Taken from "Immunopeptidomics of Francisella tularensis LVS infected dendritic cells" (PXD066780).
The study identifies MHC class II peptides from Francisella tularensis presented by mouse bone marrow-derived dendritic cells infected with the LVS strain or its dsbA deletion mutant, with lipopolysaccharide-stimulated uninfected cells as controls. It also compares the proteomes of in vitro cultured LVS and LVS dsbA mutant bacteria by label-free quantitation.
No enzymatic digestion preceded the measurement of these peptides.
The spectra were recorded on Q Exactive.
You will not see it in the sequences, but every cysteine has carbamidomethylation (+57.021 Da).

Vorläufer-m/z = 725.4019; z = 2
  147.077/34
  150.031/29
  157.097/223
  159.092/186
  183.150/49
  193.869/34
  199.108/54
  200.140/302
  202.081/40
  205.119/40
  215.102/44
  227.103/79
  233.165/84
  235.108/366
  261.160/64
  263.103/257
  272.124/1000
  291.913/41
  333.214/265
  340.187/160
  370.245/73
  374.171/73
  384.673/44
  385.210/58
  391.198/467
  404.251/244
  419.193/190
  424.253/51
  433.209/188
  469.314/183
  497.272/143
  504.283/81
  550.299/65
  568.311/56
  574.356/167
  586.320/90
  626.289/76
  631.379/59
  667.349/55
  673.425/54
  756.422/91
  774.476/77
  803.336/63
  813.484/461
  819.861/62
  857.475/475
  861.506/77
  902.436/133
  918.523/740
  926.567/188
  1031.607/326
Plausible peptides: {"GVDFIGSTVGLAKVS": 0.99}
Mass error: +1.2 ppm
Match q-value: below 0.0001
From protein: Disintegrin and metalloproteinase domain-containing protein 8 (Adam8, Q05910)
Precursor neutral mass: 1448.789 Da
Residues whose order the peaks leave open: G1-V2, G10-L11, V14-S15
Identified fragments: 157.097: b(2), 200.140: internal-AK, 205.119: y(2), 215.102: internal-VD, 233.165: internal-FI-CO, 235.108: internal-DF-CO, 261.160: internal-FI, 263.103: internal-DF, 272.124: b(3), 333.214: y(3), 370.245: internal-GLAK, 391.198: a(4), 404.251: y(4), 419.193: b(4), 433.209: internal-DFIG, 574.356: y(6), 673.425: y(7), 774.476: y(8), 861.506: y(9), 918.523: y(10), 1031.607: y(11)